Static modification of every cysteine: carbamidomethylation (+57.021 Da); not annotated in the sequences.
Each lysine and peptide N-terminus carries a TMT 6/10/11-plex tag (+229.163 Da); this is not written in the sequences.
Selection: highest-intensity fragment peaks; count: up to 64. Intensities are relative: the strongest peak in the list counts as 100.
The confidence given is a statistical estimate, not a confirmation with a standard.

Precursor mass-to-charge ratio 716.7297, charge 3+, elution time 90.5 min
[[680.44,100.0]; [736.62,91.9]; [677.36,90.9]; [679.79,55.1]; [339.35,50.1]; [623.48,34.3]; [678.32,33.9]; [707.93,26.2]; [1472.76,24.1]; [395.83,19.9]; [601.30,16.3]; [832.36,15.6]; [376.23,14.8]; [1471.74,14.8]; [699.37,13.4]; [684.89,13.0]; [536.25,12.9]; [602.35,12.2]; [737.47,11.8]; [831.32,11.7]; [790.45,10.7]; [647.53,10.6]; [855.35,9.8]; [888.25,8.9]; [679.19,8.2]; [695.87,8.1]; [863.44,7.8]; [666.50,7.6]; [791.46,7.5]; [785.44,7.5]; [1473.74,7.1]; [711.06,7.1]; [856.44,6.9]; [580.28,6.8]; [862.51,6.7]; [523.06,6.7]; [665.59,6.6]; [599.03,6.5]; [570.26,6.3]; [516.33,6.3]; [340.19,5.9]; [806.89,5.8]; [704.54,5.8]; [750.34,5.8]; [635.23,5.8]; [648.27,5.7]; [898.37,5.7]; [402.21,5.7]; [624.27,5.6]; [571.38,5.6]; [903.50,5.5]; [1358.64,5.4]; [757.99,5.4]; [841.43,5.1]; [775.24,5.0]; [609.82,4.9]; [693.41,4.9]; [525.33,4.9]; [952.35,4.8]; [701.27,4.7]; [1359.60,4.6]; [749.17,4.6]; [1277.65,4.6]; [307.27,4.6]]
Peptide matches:
1) GDP[+15.9949]GP[+15.9949]P[+15.9949]GPPPVILPGM[+15.9949]K (confidence 0.50)
2) GDP[+15.9949]GP[+15.9949]P[+15.9949]GPPPVILP[+15.9949]GMK (confidence 0.20)
Too few site-determining ions to place the modification firmly.
Precursor neutral mass: 2147.167 Da
Ions assigned for the leading candidate: y4 2+ = 339.35 | y1 = 376.23 | y5 2+ = 395.83 | b2 = 402.21 | b9-H2O 2+ = 516.33 | b9 2+ = 525.33 | y3 = 580.28 | y9 2+ = 599.03 | b11 2+ = 623.48 | y10 2+ = 647.53 | y4 = 677.36 | y4 isotope = 678.32 | b12 2+ = 679.79 | b13 2+ = 736.62 | y5 = 790.45 | b7 = 855.35 | b7 isotope = 856.44 | y6 = 903.50 | b8 = 952.35 | b12 = 1358.64 | b12 isotope = 1359.60 | b13 = 1471.74

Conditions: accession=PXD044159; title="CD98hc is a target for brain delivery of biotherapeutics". Species: Homo sapiens. enzyme=trypsin. Mass spectrometer Orbitrap Fusion, fragmentation CID. Expect fragment mass errors of up to 0.5 m/z.